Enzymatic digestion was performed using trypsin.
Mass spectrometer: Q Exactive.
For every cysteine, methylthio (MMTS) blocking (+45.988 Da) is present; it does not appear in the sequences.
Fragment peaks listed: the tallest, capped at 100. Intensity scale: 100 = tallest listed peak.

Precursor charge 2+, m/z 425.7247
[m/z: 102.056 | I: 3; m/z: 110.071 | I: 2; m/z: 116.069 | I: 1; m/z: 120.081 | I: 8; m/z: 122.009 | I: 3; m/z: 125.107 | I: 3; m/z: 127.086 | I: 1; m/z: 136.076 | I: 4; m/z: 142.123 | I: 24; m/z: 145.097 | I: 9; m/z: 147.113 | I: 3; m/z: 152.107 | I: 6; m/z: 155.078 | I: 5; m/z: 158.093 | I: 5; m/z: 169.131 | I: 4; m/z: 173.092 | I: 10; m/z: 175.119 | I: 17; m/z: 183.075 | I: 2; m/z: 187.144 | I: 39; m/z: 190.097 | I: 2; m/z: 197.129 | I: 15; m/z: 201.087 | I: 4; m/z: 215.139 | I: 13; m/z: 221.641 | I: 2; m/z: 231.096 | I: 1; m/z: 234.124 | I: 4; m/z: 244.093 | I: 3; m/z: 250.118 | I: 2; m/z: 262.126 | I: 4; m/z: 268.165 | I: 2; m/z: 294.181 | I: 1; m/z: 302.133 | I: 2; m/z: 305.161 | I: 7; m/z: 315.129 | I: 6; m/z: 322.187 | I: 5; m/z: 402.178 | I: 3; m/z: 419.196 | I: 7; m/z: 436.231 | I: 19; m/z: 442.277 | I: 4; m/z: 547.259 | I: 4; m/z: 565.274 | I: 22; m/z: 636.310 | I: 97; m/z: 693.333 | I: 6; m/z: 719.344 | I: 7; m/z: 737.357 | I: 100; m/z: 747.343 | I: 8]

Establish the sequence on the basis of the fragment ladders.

From precursor m/z 425.7247 and charge 2+, the neutral mass comes to 849.435 Da.

We read the y series from the C-terminus, starting from water plus a proton (19.018):
y1 175.119: +156.101 = R
y2 322.187: +147.068 = F
y3 436.231: +114.044 = N
y4 565.274: +129.043 = E
y5 636.310: +71.036 = A
y6 737.357: +101.047 = T
Between the last y ion and the whole peptide (MH+): 113.09 = L/I

With a calculated mass of 849.434 Da, ITAENFR is the matched peptide. Caveat: nothing in these steps tells L from I.

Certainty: 99%
Fragment annotation: 737.357 -> y6, 636.310 -> y5, 187.144 -> a2, 565.274 -> y4, 436.231 -> y3, 175.119 -> y1, 197.129 -> b2-H2O, 215.139 -> b2, 173.092 -> internal TA, 145.097 -> internal TA-CO, 120.081 -> immonium F, 719.344 -> y6-H2O, 305.161 -> y2-NH3, 315.129 -> internal AEN, 158.093 -> y1-NH3, 322.187 -> y2, 547.259 -> y4-H2O, 201.087 -> internal AE, 102.056 -> immonium E, 244.093 -> internal EN, 268.165 -> b3-H2O, 302.133 -> internal TAE, 183.075 -> internal AE-H2O